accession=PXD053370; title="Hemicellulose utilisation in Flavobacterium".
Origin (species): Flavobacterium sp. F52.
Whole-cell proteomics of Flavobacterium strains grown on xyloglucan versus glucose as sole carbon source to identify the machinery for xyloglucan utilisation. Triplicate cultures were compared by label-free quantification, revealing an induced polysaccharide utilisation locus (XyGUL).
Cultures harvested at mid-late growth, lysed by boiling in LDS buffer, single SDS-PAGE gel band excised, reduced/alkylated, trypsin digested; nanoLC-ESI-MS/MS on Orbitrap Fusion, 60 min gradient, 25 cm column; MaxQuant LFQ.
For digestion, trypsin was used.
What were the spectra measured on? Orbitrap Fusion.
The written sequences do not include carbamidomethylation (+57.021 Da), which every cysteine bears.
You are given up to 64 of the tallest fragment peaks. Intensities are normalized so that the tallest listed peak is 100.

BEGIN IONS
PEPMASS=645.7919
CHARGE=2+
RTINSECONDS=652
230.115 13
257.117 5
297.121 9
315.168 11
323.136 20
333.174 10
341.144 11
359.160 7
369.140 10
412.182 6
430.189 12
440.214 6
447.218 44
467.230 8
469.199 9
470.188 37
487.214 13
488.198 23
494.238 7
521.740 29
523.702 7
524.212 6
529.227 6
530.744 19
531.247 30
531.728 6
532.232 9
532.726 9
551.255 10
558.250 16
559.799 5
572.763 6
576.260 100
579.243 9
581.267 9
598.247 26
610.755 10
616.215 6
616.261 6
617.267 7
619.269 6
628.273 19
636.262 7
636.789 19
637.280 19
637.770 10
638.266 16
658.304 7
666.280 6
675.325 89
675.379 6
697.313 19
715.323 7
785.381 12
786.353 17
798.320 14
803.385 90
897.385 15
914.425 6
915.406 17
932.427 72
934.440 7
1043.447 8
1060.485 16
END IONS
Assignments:
333.174  y3
447.218  y4
576.260  y5
675.325  y6
803.385  y7
932.427  y8
1060.485  y9
530.744  y9++
581.267  y10++
359.160  b3
488.198  b4
616.261  b5
715.323  b6
315.168  y3-H2O
430.189  y4-NH3
558.250  y5-H2O
658.304  y6-NH3
785.381  y7-H2O
786.353  y7-NH3
914.425  y8-H2O
915.406  y8-NH3
1043.447  y9-NH3
521.740  y9-H2O++
572.763  y10-NH3++
341.144  b3-H2O
470.188  b4-H2O
598.247  b5-H2O
697.313  b6-H2O
636.789  parent-H2O++
637.280  parent-NH3++
230.115  TQ internal
487.214  TQEQ internal
Suggested sequence: ETQEQVENEGK
Confidence: 99%
Chemical formula: C51H83N15O24 | Bond coverage: 8 of 10 | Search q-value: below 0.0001